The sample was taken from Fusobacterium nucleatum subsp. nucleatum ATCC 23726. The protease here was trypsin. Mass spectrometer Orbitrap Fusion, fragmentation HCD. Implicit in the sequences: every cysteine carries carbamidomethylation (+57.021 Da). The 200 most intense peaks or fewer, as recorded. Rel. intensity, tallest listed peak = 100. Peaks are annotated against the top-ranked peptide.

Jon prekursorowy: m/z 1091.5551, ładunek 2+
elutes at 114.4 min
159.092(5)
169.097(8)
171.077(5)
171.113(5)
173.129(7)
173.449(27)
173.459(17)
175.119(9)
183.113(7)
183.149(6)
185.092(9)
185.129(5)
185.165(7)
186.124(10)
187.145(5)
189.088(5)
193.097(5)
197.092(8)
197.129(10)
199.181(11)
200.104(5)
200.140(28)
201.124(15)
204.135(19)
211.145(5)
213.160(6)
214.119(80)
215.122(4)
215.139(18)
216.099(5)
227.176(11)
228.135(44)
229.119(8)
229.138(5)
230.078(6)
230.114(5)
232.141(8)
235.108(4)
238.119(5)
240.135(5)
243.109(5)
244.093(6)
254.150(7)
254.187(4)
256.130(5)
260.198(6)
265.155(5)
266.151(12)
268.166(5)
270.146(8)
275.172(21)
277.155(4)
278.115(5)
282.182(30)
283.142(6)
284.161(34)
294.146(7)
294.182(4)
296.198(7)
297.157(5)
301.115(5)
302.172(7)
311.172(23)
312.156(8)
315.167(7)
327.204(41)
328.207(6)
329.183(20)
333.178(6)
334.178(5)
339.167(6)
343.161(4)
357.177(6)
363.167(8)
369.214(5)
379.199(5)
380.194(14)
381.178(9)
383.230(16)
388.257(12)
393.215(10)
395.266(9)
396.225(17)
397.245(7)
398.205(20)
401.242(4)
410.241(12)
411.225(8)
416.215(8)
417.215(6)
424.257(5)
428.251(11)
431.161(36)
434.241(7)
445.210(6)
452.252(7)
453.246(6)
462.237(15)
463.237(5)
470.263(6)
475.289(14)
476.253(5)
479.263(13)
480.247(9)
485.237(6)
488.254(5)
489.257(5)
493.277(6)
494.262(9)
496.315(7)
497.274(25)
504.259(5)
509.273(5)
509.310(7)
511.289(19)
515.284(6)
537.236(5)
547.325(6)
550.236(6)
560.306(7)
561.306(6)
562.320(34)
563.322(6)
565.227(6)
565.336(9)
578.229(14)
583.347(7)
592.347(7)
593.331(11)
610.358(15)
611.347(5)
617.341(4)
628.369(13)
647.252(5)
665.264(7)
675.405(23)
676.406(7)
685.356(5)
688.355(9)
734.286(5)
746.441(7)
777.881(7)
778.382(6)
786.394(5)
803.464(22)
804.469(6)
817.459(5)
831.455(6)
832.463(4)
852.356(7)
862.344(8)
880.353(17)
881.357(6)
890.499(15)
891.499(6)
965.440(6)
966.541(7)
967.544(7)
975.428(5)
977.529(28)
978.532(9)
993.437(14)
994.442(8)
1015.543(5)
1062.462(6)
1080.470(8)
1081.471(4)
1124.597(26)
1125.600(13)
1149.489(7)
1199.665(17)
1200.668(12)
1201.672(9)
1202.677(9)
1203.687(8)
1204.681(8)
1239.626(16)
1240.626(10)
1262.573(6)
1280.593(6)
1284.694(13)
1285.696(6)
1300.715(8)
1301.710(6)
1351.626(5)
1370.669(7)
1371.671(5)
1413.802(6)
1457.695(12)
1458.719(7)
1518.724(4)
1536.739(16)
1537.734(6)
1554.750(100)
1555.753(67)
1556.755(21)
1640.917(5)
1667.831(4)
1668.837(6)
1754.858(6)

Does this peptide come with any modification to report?
No, none.

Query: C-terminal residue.
K (lysine).

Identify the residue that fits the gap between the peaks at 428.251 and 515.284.
Measured gap 87.033 versus residue mass 87.032: a match to serine (S).

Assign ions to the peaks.
y_2 +GK: 204.135
y_3 +A: 275.172
y_4 +L: 388.257
y_5 +S: 475.289
y_6 +S: 562.320
y_7 +L: 675.405
y_8 +A: 746.441
y_9 +G: 803.464
y_10 +S: 890.499
y_11 +S: 977.529
y_12 +F: 1124.597
y_13 +D: 1239.626
y_14 +M: 1370.669
y_15 +S: 1457.695
y_16 +P: 1554.750
y_16++: 777.881
y_17 +L: 1667.831
y_18 +S: 1754.858
b_2 +VN: 214.119
b_3 +L: 327.204
b_4 +T: 428.251
b_5 +S: 515.284
b_6 +L: 628.369
y_16-H2O: 1536.739
b_2-NH3: 197.092
b_4-H2O: 410.241
b_4-NH3: 411.225
b_5-H2O: 497.274
b_6-H2O: 610.358
b_6-NH3: 611.347
a_2: 186.124
int. TS-H2O: 171.077
int. SL-CO: 173.129
int. SL-H2O: 183.113
int. LP-CO: 183.149
int. PS: 185.092
int. AL: 185.129
int. LT-CO: 187.145
int. TS: 189.088
int. LT-H2O: 197.129
int. NL-CO: 200.140
int. SL: 201.124
int. LP: 211.145
int. LT: 215.139
int. SGA: 216.099
int. NL: 228.135
int. FS: 235.108
int. LTS-H2O: 284.161
int. LTS: 302.172
int. NLT-H2O: 311.172
int. NLT: 329.183
int. LSSL: 401.242
int. NLTS: 416.215
int. PSMD: 431.161
int. PSMDF: 578.229
int. PSMDFS: 665.264
b_2 isotope: 215.122
int. NL isotope: 229.138
b_3 isotope: 328.207
y_6 isotope: 563.322
y_7 isotope: 676.406
y_16++ isotope: 778.382
y_9 isotope: 804.469
y_10 isotope: 891.499
y_11 isotope: 978.532
y_12 isotope: 1125.600
y_13 isotope: 1240.626
y_14 isotope: 1371.671
y_16-H2O isotope: 1537.734
y_16 isotope: 1555.753
y_16 2nd isotope: 1556.755
y_17 isotope: 1668.837

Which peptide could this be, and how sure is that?
1) VNLTSLPSMDFSSGALSSLAGK: firm

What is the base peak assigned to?
What appears at m/z 1554.750 is y_16, namely the last 16 residues (PSMDFSSGALSSLAGK), charge 1+.

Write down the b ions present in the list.
b2, b3, b4, b5 and b6.

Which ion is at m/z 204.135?
m/z 204.135, ion y_2, the last 2 residues (GK), charge 1+.

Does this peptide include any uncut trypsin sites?
Count: 0.